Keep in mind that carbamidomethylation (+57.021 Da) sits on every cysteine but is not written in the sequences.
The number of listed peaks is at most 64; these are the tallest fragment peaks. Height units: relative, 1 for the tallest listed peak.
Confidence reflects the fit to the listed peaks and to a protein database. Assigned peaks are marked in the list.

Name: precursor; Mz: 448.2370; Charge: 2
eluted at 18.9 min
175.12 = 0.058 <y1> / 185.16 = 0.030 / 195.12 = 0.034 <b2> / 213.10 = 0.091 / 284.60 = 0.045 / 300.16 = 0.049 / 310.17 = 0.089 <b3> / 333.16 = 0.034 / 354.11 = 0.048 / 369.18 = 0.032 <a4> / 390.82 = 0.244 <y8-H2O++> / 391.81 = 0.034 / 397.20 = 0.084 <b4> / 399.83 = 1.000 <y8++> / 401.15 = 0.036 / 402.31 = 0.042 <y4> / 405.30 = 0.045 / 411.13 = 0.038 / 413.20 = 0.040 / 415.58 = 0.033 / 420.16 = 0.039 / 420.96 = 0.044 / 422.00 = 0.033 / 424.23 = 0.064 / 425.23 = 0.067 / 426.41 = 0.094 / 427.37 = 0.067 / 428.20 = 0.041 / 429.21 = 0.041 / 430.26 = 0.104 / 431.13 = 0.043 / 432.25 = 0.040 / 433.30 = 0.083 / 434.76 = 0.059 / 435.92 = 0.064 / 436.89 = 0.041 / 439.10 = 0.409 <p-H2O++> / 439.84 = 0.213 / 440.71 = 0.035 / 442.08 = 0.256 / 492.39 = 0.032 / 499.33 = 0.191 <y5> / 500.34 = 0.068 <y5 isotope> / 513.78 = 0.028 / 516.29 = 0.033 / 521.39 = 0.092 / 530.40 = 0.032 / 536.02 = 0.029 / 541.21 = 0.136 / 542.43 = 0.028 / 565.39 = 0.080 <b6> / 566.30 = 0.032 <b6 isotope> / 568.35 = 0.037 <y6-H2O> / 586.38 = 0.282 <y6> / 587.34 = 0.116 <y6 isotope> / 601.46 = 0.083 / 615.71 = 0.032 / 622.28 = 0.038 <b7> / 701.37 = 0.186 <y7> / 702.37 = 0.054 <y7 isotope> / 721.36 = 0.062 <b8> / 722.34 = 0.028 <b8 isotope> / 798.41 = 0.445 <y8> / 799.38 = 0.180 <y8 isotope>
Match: PPDSPAGVR
Confidence: firm
Modifications: none
Monoisotopic mass: 894.4559 Da
Precursor error: +3.9 ppm
Matched intensity: 60%
Bonds covered: 8 of 8
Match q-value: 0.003
Neutral mass: 894.459 Da
Cleavage: one end was not made by the enzyme
Stretches of unproven order: none

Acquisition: Sample details: run type: standard; material: synthetic tryptic peptide pool. Mass spectrometer Orbitrap Fusion ETD, fragmentation CID. Fragment masses are of low resolution, good to about 0.5 m/z. No biological sample was used; the peptides were synthesised.